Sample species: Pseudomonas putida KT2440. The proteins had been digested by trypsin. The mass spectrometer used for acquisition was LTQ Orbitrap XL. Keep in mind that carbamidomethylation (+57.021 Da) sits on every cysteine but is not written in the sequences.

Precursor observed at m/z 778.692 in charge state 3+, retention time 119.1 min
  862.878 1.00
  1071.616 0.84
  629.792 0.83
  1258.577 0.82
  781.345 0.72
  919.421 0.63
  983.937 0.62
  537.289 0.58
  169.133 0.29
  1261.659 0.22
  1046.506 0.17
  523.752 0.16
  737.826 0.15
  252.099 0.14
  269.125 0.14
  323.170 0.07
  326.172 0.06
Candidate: NGPVELYSSEPDGQWEKNER
ID confidence: highly likely
Modifications: none | Matched intensity: 73% | Bond coverage: 8 of 19 | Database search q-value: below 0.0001 | Protein match: Uncharacterized protein (PP_5488, A0A140FW42) | Protein's organism: Pseudomonas putida | Observed mass: 2333.054 Da | Residues whose order the peaks leave open: N1-P3, S9-E10, P11-D12, G13-R20
Peak labels:
  862.878 1.00 "y14++"
  1071.616 0.84 "unassigned"
  629.792 0.83 "y10++"
  1258.577 0.82 "y10"
  781.345 0.72 "y13++"
  919.421 0.63 "y15++"
  983.937 0.62 "y16++"
  537.289 0.58 "unassigned"
  169.133 0.29 "unassigned"
  1261.659 0.22 "unassigned"
  1046.506 0.17 "y8"
  523.752 0.16 "y8++"
  737.826 0.15 "y12++"
  252.099 0.14 "b3-NH3"
  269.125 0.14 "b3"
  323.170 0.07 "unassigned"
  326.172 0.06 "internal PVE"